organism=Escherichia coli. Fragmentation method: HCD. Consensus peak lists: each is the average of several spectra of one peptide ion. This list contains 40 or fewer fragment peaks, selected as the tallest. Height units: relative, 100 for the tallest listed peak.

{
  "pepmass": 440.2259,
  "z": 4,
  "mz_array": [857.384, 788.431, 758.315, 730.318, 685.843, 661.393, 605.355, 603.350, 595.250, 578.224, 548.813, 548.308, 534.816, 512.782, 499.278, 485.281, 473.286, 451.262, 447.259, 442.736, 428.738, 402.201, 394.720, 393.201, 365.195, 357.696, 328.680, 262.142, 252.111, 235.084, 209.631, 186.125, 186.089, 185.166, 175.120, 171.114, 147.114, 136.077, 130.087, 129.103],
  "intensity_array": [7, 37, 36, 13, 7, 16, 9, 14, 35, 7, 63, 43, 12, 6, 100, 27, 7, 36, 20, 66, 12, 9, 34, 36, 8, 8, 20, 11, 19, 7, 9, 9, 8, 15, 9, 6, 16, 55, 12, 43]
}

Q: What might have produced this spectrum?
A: NHLDDYVIGQEQAKK
How sure: very high, 99%

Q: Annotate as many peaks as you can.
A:
147.114	y(1) +K
603.350	y(5)
788.431	y(7) +GQ
394.720	y(7)++
451.262	y(8)++ +I
252.111	b(2) +NH
365.195	b(3) +L
595.250	b(5) +DD
758.315	b(6) +Y
857.384	b(7) +V
129.103	y(1)-H2O
130.087	y(1)-NH3
357.696	y(6)-NH3++
235.084	b(2)-NH3
578.224	b(5)-NH3
730.318	a(6)
171.114	int IG
186.089	int GQ
136.077	Y immonium

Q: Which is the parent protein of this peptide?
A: ATP-dependent Clp protease ATP-binding subunit ClpX (clpX, P0A6H1), residues 72 to 86.